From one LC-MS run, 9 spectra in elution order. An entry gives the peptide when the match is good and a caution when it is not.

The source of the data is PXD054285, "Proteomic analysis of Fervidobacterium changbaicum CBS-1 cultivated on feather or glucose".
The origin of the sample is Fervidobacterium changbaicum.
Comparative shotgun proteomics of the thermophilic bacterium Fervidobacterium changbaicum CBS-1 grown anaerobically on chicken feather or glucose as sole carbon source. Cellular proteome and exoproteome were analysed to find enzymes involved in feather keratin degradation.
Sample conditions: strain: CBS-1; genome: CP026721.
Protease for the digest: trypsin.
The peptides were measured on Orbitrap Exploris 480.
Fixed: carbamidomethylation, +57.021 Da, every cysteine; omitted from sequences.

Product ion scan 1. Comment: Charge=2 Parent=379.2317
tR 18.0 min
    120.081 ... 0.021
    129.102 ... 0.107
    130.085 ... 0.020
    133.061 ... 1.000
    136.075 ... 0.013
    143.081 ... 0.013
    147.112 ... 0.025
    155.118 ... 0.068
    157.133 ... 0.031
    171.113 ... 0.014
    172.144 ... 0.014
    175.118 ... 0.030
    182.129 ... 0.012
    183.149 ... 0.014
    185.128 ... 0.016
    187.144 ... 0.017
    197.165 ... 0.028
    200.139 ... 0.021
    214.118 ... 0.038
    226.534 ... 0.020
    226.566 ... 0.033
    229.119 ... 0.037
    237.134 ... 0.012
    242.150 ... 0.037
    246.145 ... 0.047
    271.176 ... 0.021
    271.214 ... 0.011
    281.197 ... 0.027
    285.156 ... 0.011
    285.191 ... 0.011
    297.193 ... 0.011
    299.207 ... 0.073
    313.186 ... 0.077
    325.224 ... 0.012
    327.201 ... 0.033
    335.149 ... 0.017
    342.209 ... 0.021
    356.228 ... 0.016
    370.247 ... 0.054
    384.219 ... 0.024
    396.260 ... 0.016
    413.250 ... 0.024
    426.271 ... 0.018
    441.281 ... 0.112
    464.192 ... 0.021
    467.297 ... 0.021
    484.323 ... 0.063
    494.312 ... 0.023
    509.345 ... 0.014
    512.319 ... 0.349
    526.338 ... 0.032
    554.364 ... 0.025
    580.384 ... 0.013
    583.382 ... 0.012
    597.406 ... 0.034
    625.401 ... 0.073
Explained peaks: 133.061 = y(1), 143.081 = internal AA, 157.133 = internal AI-CO, 171.113 = internal AV, 172.144 = a(2), 182.129 = b(2)-H2O, 185.128 = internal AI, 200.139 = b(2), 214.118 = internal AAA, 229.119 = y(2)-NH3, 242.150 = internal AVA, 246.145 = y(2), 271.214 = a(3), 281.197 = b(3)-H2O, 299.207 = b(3), 313.186 = internal AVAA, 327.201 = internal AAAI, 370.247 = b(4), 441.281 = b(5), 484.323 = a(6), 494.312 = b(6)-H2O, 512.319 = b(6), 597.406 = a(7), 625.401 = b(7)
Candidate peptides:
  KAVAAAIN (0.99)
Modified residues: none
Calculated monoisotopic mass: 756.4494 Da

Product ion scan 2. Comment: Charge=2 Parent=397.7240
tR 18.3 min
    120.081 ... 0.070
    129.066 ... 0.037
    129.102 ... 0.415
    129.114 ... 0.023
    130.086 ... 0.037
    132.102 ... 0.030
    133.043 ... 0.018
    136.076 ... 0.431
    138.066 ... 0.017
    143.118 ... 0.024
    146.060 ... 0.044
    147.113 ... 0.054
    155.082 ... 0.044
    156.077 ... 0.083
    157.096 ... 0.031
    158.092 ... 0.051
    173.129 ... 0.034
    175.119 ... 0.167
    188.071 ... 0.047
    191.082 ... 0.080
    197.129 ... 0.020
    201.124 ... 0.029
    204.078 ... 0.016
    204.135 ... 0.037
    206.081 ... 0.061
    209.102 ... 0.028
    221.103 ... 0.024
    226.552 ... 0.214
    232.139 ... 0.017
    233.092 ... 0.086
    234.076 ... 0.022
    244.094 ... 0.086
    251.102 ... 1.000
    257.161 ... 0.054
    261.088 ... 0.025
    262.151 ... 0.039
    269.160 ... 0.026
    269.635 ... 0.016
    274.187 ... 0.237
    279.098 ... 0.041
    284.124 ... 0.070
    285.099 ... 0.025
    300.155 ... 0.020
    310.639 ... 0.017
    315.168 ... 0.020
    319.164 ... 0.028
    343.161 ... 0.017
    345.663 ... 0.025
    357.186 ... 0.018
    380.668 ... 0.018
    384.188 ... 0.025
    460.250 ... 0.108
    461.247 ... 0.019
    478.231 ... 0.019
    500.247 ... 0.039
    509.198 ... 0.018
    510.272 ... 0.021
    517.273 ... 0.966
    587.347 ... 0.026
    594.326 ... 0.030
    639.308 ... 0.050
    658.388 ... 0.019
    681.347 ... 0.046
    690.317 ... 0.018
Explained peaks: 120.081 = immonium F, 129.102 = y(1)-H2O, 130.086 = y(1)-NH3, 147.113 = y(1), 173.129 = a(2), 201.124 = b(2), 204.135 = y(2), 319.164 = y(3), 594.326 = y(5)
Candidate peptides:
  LSFKDGK (0.55)

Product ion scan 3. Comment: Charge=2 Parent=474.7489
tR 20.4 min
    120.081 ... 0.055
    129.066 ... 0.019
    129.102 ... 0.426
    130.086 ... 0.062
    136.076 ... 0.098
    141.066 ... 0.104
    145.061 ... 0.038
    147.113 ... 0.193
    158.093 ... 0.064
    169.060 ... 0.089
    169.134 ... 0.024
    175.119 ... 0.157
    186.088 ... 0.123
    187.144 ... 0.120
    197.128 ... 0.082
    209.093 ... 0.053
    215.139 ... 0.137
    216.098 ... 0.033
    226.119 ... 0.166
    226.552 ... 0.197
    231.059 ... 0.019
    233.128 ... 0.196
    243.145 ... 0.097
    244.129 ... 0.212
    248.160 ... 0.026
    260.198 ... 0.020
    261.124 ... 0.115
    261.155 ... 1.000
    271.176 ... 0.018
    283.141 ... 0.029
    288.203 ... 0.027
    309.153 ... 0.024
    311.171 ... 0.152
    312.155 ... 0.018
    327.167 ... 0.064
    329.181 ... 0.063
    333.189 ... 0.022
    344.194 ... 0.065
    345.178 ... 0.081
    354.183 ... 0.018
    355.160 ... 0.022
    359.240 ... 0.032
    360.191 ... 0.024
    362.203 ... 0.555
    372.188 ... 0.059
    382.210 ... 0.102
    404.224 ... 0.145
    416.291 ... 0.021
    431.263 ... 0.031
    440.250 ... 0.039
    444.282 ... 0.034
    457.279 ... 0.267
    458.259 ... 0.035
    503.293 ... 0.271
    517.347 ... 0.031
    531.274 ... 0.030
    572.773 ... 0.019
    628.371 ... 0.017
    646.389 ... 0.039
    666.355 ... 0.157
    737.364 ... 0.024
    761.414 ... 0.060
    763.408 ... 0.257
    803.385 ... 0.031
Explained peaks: 136.076 = immonium Y, 158.093 = a(2), 169.060 = b(2)-NH3, 175.119 = y(1), 186.088 = b(2), 243.145 = y(5)-H2O^2, 283.141 = b(3), 329.181 = internal VAAS, 333.189 = y(3), 360.191 = internal PYV, 382.210 = y(7)^2, 404.224 = y(4), 503.293 = y(5), 666.355 = y(6), 763.408 = y(7)
Candidate peptides:
  ANPYVAASR (0.99)
Modified residues: none
Calculated monoisotopic mass: 947.4825 Da
Protein: Methylmalonyl-CoA carboxyltransferase (CBS1_05640, A0AAE5XBQ1)
Species: Fervidobacterium changbaicum

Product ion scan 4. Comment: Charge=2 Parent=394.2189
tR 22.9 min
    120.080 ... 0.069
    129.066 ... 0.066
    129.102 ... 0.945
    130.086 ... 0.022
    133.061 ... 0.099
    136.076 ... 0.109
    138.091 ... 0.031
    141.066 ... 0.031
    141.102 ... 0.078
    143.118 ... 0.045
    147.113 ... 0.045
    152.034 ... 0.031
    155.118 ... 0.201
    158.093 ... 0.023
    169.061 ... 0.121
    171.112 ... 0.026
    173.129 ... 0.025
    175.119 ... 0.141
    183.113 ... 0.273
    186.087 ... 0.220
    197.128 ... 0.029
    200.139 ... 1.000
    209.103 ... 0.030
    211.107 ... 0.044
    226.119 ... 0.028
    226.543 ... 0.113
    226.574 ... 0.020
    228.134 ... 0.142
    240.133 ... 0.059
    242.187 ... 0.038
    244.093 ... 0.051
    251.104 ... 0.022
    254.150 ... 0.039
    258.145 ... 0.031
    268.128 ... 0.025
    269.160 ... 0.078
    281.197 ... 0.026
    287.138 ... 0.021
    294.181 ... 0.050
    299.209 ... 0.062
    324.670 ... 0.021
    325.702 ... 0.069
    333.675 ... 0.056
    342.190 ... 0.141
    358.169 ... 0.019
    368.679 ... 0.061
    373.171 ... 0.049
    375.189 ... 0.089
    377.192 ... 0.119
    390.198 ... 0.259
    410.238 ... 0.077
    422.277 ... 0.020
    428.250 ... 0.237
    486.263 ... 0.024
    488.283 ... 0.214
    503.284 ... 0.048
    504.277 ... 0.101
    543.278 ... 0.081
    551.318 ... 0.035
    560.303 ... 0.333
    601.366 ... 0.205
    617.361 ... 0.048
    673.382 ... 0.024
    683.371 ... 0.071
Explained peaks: 133.061 = y(1), 200.139 = a(2), 211.107 = b(2)-NH3, 228.134 = b(2), 244.093 = y(2)-H2O, 268.128 = b(3)-NH3, 299.209 = internal GLK, 373.171 = y(3)-NH3, 390.198 = y(3), 428.250 = internal GLKE, 503.284 = y(4), 543.278 = y(5)-NH3, 560.303 = y(5), 673.382 = y(6)
Candidate peptides:
  NLGLKEN (0.99)
Modified residues: none
Calculated monoisotopic mass: 786.4236 Da
Protein: BMP family ABC transporter substrate-binding protein (CBS1_08005, A0ABX5QT34)
Species: Fervidobacterium changbaicum

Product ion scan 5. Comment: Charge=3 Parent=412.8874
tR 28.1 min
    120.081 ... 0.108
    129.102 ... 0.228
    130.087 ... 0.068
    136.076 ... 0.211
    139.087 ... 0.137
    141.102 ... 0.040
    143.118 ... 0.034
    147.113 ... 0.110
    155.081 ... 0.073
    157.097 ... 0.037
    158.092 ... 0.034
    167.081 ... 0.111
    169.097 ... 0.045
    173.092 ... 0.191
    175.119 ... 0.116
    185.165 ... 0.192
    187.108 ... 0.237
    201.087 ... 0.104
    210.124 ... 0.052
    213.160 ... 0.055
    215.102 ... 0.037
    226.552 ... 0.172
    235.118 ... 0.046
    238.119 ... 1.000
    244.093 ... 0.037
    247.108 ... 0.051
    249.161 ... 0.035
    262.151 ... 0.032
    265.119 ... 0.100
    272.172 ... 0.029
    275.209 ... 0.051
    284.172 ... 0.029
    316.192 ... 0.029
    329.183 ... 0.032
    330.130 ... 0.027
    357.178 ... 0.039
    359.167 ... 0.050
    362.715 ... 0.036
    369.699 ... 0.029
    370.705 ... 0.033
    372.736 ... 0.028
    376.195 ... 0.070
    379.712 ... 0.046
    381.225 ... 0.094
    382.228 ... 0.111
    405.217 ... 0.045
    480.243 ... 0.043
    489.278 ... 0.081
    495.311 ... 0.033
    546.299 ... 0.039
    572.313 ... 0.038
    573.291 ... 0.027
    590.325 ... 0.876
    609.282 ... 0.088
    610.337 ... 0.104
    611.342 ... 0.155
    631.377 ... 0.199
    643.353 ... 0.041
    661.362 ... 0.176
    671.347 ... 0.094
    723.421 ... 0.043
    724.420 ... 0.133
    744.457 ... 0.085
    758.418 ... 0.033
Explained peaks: 129.102 = y(1)-H2O, 130.087 = y(1)-NH3, 136.076 = immonium Y, 147.113 = y(1), 173.092 = a(2), 201.087 = b(2), 275.209 = y(2), 316.192 = y(6)^2, 330.130 = b(3), 372.736 = y(7)^2, 631.377 = y(6), 744.457 = y(7)
Candidate peptides:
  AEEYLGGEIKK (0.80)

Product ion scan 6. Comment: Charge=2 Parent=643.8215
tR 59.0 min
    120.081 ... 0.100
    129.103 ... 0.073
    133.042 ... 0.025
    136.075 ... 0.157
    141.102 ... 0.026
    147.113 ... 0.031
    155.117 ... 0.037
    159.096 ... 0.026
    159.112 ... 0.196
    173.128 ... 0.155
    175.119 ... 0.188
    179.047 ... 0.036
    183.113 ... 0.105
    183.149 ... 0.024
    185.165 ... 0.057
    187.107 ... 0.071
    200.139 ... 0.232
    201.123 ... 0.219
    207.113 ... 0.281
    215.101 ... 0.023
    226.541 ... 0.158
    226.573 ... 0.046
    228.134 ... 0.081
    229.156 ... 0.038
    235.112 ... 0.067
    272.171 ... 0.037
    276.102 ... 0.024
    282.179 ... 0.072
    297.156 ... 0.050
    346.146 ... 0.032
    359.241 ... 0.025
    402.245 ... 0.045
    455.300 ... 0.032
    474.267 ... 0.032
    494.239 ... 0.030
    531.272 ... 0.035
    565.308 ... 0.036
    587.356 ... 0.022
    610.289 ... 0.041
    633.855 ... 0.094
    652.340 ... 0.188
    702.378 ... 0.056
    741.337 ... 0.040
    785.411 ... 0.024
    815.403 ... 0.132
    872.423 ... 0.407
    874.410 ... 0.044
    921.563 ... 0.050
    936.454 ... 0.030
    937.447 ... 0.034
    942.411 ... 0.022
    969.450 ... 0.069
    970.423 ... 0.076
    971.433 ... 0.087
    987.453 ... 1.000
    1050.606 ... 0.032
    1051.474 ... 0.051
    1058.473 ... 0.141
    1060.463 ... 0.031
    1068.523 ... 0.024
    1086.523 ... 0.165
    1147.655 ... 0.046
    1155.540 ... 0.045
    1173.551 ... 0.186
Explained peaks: 136.075 = immonium Y, 159.112 = internal SV-CO, 173.128 = a(2), 175.119 = y(1), 183.113 = b(2)-H2O, 187.107 = internal SV, 200.139 = internal NI-CO, 201.123 = b(2), 215.101 = internal VN[Deamidated], 228.134 = internal NI, 282.179 = b(3)-H2O, 402.245 = y(3), 565.308 = y(4), 652.340 = y(5), 815.403 = y(6), 872.423 = y(7), 969.450 = y(8)-H2O, 970.423 = y(8)-NH3, 971.433 = y(8)-NH3 isotope, 987.453 = y(8), 1086.523 = y(9), 1155.540 = y(10)-H2O, 1173.551 = y(10)
Candidate peptides:
  ISVN[Deamidated]GYSYNIR (0.99)
Modified residues: deamidation on N4
Calculated monoisotopic mass: 1285.6303 Da
Protein: PDZ domain-containing protein (CBS1_03955, A0ABX5QR70)
Species: Fervidobacterium changbaicum

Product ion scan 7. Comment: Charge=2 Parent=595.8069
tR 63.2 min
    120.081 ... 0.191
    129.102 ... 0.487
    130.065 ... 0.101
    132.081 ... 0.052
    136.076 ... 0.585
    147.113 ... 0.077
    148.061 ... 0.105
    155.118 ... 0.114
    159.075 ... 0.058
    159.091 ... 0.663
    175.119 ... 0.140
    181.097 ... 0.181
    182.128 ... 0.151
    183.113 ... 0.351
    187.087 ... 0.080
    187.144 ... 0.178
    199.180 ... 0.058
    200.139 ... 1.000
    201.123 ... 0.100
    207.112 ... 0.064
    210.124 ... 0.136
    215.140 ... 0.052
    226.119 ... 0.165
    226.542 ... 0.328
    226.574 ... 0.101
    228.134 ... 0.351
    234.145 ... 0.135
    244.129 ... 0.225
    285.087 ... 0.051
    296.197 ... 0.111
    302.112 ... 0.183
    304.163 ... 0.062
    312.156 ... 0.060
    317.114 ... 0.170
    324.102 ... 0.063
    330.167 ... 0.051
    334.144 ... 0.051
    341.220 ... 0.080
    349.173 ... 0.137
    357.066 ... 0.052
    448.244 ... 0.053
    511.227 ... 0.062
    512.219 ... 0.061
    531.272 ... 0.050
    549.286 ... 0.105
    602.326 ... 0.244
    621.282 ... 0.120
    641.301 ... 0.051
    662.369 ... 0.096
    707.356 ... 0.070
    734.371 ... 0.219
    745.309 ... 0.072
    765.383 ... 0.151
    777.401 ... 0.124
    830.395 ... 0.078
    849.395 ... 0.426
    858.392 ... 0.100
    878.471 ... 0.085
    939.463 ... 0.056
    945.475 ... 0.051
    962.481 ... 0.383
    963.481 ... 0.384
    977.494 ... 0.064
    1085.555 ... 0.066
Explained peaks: 159.091 = immonium W, 200.139 = a(2), 210.124 = b(2)-H2O, 228.134 = b(2), 234.145 = y(2), 312.156 = internal DLT-H2O, 330.167 = internal DLT, 349.173 = y(3), 448.244 = y(4), 511.227 = b(4)-H2O, 512.219 = b(4)-NH3, 531.272 = y(5)-H2O, 549.286 = y(5), 662.369 = y(6), 777.401 = y(7), 939.463 = b(8)-H2O, 945.475 = y(8)-H2O, 963.481 = y(8), 1085.555 = b(9)
Candidate peptides:
  QVWDLTVDKS (0.99)
Modified residues: none
Calculated monoisotopic mass: 1189.5979 Da
Protein: NADH-quinone oxidoreductase subunit NuoF (CBS1_03025, A0ABX5QR58)
Species: Fervidobacterium changbaicum

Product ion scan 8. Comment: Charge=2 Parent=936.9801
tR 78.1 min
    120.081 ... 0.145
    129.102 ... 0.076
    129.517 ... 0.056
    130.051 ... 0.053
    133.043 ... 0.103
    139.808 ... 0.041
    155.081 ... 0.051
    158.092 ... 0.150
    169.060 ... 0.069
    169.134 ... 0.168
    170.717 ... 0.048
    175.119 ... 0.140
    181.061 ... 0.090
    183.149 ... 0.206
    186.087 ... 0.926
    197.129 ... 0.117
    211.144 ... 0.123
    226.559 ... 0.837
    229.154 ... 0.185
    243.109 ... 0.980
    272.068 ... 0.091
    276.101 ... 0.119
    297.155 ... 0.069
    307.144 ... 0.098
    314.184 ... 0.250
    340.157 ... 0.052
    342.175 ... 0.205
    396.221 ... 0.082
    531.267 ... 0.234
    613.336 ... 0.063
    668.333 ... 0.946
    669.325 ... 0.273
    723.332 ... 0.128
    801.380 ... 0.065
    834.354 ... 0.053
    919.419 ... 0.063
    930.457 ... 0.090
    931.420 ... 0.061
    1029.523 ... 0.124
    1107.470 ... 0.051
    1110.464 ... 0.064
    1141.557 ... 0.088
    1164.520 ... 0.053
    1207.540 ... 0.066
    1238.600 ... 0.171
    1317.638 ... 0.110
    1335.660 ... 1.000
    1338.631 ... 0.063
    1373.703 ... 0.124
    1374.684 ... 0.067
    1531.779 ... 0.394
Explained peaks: 120.081 = immonium F, 129.102 = y(1)-H2O, 133.043 = immonium C(cam), 155.081 = internal PG, 158.092 = a(2), 169.060 = b(2)-NH3, 169.134 = internal VP-CO, 186.087 = b(2), 197.129 = internal VP, 243.109 = b(3), 307.144 = y(2), 314.184 = a(4), 342.175 = b(4), 613.336 = internal PPGFTI, 668.333 = y(12)^2, 723.332 = y(6), 1141.557 = y(10), 1238.600 = y(11), 1317.638 = y(12)-H2O, 1335.660 = y(12), 1531.779 = y(14)
Candidate peptides:
  NAGVPVPPGFTISTEVCK (0.90)
Modified residues: only the fixed ones
Calculated monoisotopic mass: 1871.9451 Da
Protein: Pyruvate, phosphate dikinase (CBS1_01605, A0ABX5QQD2)
Species: Fervidobacterium changbaicum

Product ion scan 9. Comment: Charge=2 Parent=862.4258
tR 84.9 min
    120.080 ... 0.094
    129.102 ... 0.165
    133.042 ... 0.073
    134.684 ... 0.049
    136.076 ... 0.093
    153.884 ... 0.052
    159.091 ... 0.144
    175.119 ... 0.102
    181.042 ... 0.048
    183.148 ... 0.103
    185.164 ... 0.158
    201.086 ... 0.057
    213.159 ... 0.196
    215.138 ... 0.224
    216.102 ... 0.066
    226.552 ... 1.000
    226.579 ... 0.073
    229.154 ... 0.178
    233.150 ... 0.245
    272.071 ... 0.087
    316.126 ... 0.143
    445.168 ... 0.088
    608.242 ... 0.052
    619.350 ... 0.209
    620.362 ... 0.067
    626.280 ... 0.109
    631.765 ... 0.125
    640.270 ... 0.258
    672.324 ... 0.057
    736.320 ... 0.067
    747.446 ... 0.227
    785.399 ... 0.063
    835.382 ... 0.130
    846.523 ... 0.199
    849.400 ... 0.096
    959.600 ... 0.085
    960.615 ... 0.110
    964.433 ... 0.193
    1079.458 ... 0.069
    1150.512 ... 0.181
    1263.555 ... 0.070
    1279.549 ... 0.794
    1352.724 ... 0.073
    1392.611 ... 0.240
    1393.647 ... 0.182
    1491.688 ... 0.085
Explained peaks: 136.076 = immonium Y, 159.091 = immonium W, 185.164 = internal IV-CO, 201.086 = internal AE, 213.159 = internal IV, 215.138 = y(2)-H2O, 233.150 = y(2), 316.126 = b(2), 445.168 = b(3), 608.242 = b(4), 631.765 = b(10)-NH3^2, 640.270 = b(10)^2, 736.320 = b(5), 849.400 = b(6), 964.433 = b(7), 1079.458 = b(8), 1150.512 = b(9), 1279.549 = b(10), 1392.611 = b(11), 1491.688 = b(12)
Candidate peptides:
  WEEYKLDDAEIVIT (0.99)
Modified residues: none
Calculated monoisotopic mass: 1722.8352 Da
Protein: 3-methyl-2-oxobutanoate dehydrogenase subunit VorB (CBS1_01015, A0ABX5QPV0)
Species: Fervidobacterium changbaicum